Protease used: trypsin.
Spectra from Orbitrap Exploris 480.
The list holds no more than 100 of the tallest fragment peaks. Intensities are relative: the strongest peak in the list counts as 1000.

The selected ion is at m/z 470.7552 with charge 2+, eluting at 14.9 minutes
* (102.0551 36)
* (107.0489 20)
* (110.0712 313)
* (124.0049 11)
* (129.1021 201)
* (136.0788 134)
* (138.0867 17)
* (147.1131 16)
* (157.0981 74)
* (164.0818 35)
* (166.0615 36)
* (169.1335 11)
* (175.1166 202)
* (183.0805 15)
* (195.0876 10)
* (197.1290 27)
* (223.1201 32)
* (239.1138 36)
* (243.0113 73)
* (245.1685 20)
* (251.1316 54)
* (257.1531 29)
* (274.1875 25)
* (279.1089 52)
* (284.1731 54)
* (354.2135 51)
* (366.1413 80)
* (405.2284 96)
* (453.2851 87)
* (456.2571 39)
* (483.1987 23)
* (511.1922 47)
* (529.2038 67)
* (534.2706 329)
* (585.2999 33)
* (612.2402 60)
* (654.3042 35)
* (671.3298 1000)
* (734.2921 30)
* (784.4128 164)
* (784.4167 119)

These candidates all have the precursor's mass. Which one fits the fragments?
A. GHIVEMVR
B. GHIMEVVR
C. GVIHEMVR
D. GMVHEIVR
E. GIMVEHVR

C

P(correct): 99%
Marked peaks: 175.1166 y1 +R, 274.1875 y2 +V, 405.2284 y3 +M, 534.2706 y4 +E, 671.3298 y5 +H, 784.4128 y6 +I, 157.0981 b2 +GV, 654.3042 y5-17, 129.1021 a2, 102.0551 imm(E), 110.0712 imm(H)